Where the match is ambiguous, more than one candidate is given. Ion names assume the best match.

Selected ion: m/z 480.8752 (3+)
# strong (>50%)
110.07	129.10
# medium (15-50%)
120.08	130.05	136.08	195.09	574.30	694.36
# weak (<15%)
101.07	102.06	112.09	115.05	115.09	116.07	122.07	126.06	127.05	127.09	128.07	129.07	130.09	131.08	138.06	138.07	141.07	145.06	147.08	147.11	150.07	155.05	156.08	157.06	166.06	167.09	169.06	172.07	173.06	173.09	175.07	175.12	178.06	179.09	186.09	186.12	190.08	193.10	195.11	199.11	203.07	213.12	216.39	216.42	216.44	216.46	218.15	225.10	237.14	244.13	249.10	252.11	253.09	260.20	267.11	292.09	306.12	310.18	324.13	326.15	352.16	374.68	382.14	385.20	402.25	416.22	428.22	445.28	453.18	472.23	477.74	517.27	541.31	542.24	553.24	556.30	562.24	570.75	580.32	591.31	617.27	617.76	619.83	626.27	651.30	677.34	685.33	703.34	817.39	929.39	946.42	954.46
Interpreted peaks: 101.07 (imm. Q), 102.06 (imm. E), 110.07 (imm. H), 112.09 (imm. R-17), 129.07 (y1-18), 130.05 (y1-17), 145.06 (a2), 147.08 (y1), 155.05 (b2-18), 173.06 (b2), 306.12 (internal-GHE-18), 324.13 (internal-GHE), 402.25 (y3), 428.22 (internal-GDRV), 517.27 (y4), 542.24 (y9^2), 562.24 (y10-17^2), 570.75 (y10^2), 574.30 (y5), 626.27 (y11-17^2), 685.33 (y6-18), 703.34 (y6), 929.39 (y8-17), 946.42 (y8)
Likeliest peptide: DGQGHENEGDRVQ
Confidence: 99%
Modifications: none
Elemental formula: C55H85N21O25
Monoisotopic mass: 1439.6025 Da
Precursor mass error: +0.8 ppm
Cleavages seen: 9 of 12
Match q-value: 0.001
Precursor neutral mass: 1439.604 Da

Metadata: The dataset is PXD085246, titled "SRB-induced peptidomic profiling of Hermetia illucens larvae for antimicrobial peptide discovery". Taxonomy: Hermetia illucens. Sample conditions: material: whole larvae; time: fifth-instar larvae, 24 h after challenge; treatment: untreated control; extract: 8 M urea lysate, ultrafiltration filtrate (peptides). The peptides were not produced by a protease digestion step. The spectra come from Q Exactive HF-X, and fragmentation was by HCD.